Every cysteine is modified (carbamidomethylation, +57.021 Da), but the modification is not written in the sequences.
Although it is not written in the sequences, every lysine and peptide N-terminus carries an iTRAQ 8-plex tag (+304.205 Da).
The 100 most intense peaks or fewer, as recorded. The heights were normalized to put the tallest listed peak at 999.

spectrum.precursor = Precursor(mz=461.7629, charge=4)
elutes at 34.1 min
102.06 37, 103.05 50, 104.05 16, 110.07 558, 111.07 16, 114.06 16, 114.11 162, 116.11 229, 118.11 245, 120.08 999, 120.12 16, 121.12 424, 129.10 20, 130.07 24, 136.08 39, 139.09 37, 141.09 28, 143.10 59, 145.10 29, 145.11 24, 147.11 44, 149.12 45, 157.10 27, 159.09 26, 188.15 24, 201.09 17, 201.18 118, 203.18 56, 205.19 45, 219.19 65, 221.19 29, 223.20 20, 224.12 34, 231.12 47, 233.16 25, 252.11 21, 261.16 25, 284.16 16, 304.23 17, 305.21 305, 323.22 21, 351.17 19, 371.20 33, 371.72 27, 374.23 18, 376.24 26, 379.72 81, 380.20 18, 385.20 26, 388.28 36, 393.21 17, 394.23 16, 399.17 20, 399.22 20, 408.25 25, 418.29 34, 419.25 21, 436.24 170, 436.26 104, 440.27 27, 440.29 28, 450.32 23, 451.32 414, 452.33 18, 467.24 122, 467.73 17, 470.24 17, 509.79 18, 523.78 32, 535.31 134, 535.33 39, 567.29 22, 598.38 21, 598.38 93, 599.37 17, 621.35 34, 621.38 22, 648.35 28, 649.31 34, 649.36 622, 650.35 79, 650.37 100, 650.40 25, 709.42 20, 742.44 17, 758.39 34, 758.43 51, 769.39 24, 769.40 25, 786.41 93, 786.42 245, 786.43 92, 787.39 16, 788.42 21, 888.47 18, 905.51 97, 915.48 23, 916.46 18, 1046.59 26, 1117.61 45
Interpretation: MVNHFIAEFK
Estimated confidence: 99%
Other candidates: none
Elemental formula: C72[13C]14H134N20[15N]2O20S
Monoisotopic mass: 1843.0276 Da
Error: -2.8 ppm
Bonds covered: 9 of 9
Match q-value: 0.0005
Measured neutral mass: 1843.022 Da
Annotation:
| m/z | ion |
|---|---|
| 649.36 | b3 |
| 110.07 | imm(H) |
| 121.12 | reporter |
| 451.32 | y1 |
| 305.21 | cleaved tag |
| 118.11 | reporter |
| 116.11 | reporter |
| 436.24 | b1 |
| 114.11 | reporter |
| 535.31 | b2 |
| 467.24 | b5²⁺ |
| 598.38 | y2 |
| 786.43 | b4 |
| 758.43 | a4 |
| 1117.61 | b7 |
| 102.06 | imm(E) |
| 385.20 | b4-NH3²⁺ |
| 1046.59 | b6 |
| 769.40 | b4-NH3 |
| 408.25 | a1 |
| 915.48 | b5-H2O |
| 621.38 | a3 |
| 709.42 | y3-H2O |
| 916.46 | b5-NH3 |
| 201.09 | internal AE |
| 120.12 | reporter |
| 104.05 | imm(M) |

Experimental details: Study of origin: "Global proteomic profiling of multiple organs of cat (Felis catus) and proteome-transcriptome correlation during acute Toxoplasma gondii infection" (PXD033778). Sample: Felis catus. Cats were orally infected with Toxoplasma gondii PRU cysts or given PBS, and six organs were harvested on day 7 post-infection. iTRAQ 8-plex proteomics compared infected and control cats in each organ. Sample details: time: 7 days post-infection. The digest was prepared with trypsin. Instrument for these spectra: TripleTOF 5600.